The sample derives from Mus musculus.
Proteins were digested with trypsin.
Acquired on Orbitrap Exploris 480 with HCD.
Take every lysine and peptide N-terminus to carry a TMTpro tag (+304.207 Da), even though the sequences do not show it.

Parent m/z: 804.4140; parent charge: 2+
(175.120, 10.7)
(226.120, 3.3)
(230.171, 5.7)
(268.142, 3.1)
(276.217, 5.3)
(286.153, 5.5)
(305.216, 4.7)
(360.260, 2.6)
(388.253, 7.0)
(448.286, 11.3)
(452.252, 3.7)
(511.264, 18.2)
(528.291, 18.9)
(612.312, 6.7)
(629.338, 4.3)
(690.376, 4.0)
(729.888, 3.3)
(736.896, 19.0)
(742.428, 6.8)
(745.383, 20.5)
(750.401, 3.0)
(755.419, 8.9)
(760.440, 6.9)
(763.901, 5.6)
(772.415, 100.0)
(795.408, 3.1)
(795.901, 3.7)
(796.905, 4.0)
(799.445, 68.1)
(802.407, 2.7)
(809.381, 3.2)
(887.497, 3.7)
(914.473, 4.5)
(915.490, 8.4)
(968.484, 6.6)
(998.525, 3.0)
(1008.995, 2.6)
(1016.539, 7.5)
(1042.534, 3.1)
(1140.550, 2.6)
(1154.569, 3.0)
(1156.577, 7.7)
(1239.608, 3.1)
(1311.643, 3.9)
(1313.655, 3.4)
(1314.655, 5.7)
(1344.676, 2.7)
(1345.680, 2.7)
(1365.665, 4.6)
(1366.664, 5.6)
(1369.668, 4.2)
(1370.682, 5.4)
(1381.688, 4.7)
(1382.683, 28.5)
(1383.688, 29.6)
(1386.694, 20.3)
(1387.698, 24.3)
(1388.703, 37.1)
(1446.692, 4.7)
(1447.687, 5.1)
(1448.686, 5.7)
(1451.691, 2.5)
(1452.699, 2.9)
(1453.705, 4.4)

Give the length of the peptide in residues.
11 residues in total.

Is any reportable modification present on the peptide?
Yes, this peptide has oxidation on M1.

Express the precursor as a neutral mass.
The m/z less the proton mass (1.00728), all multiplied by 2, is 1606.813 Da.

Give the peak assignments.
[(175.120, "y1"), (286.153, "y2-NH3"), (305.216, "tag ion"), (452.252, "b1"), (511.264, "y4-NH3"), (528.291, "y4"), (612.312, "y5-NH3"), (629.338, "y5"), (742.428, "y6"), (745.383, "b4-CH4SO"), (772.415, "p-CH4SO++"), (795.408, "p-H2O++"), (795.901, "p-NH3++"), (799.445, "y7"), (802.407, "b5-CH4SO"), (809.381, "b4"), (914.473, "y8"), (915.490, "b6-CH4SO"), (1016.539, "b7-CH4SO"), (1042.534, "y9"), (1156.577, "y10")]

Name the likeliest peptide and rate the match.
M(ox)NQDGLTPQQR
Match confidence: 99%

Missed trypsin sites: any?
No site was missed.